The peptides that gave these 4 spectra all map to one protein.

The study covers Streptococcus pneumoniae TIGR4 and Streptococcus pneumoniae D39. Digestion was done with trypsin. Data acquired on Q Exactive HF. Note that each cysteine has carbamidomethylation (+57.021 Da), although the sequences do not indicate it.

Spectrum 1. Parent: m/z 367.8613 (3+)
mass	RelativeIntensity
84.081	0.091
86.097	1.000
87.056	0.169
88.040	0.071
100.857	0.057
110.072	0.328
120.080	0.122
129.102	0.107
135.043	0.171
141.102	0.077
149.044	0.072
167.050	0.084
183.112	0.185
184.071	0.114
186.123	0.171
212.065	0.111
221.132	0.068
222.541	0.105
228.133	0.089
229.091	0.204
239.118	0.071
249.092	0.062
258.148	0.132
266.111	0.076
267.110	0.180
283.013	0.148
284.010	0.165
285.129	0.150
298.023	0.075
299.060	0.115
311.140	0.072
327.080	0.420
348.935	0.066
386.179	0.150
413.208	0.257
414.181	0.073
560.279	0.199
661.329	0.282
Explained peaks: 413.208 y3 +HEK | 560.279 y4 +F | 661.329 y5 +T | 228.133 b2 +LN | 129.102 y1-H2O | 258.148 y2-H2O | 386.179 int TFH | 84.081 imm K-NH3 | 86.097 imm L/I | 87.056 imm N | 110.072 imm H | 120.080 imm F
Potential peptides: {"LNNVTFHEK": "secure"}

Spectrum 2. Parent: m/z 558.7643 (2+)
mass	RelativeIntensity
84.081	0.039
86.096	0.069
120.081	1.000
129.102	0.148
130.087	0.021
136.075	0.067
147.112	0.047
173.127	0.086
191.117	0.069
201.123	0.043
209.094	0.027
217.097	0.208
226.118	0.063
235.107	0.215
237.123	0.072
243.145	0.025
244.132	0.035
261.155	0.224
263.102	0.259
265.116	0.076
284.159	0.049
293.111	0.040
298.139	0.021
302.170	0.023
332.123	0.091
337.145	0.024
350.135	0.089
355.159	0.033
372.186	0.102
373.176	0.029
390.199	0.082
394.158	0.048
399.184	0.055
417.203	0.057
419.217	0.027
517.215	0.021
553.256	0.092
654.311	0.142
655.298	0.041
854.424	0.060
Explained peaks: 147.112 y1 +K | 261.155 y2 +N | 390.199 y3 +E | 553.256 y4 +Y | 654.311 y5 +T | 854.424 y7 +SL | 263.102 b2 +FD | 350.135 b3 +S | 129.102 y1-H2O | 130.087 y1-NH3 | 243.145 y2-H2O | 244.132 y2-NH3 | 372.186 y3-H2O | 373.176 y3-NH3 | 332.123 b3-H2O | 235.107 a2 | 173.127 int SL-CO | 201.123 int SL | 237.123 int TY-CO | 265.116 int TY | 284.159 int SLT-H2O | 293.111 int YE | 302.170 int SLT | 394.158 int TYE | 84.081 imm K-NH3 | 86.096 imm L/I | 120.081 imm F | 136.075 imm Y
Potential peptides: {"FDSLTYENK": "secure"}

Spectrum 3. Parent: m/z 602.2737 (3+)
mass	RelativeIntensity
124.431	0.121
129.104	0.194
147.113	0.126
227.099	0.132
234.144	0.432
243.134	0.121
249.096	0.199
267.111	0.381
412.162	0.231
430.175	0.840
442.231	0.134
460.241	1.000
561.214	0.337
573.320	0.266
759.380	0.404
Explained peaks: 147.113 y1 +K | 234.144 y2 +S | 460.241 y4 +PE | 573.320 y5 +L | 759.380 y7 +GE | 267.111 b2 +EH | 430.175 b3 +Y | 561.214 b4 +M | 129.104 y1-H2O | 442.231 y4-H2O | 249.096 b2-H2O | 412.162 b3-H2O | 243.134 int EL
Potential peptides: {"EHYMPTSAEGELPESK": "secure"}

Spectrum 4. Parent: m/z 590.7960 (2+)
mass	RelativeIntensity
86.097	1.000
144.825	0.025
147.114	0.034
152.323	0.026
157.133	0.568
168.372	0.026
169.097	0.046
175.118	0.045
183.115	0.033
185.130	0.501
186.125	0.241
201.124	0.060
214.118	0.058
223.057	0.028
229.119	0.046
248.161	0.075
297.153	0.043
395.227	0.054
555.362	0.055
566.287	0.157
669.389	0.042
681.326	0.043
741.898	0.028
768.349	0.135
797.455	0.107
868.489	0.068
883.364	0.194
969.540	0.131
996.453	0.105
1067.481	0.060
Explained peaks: 147.114 y1 +K | 248.161 y2 +T | 395.227 y3 +F | 566.287 y5 +GN | 681.326 y6 +D | 768.349 y7 +S | 883.364 y8 +D | 996.453 y9 +L | 1067.481 y10 +A | 185.130 b2 +IA | 157.133 a2 | 201.124 int LD-CO | 229.119 int LD | 86.097 imm L/I
Potential peptides: {"IALDSDGNFTK": "secure"}

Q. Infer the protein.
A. Glycine--tRNA ligase beta subunit (glyS, Q04JM8, Streptococcus pneumoniae).

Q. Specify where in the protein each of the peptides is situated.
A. IALDSDGNFTK (78-88), LNNVTFHEK (345-353), EHYMPTSAEGELPESK (431-446), FDSLTYENK (511-519).

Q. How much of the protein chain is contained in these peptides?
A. 45 of 678 amino acid residues (7%).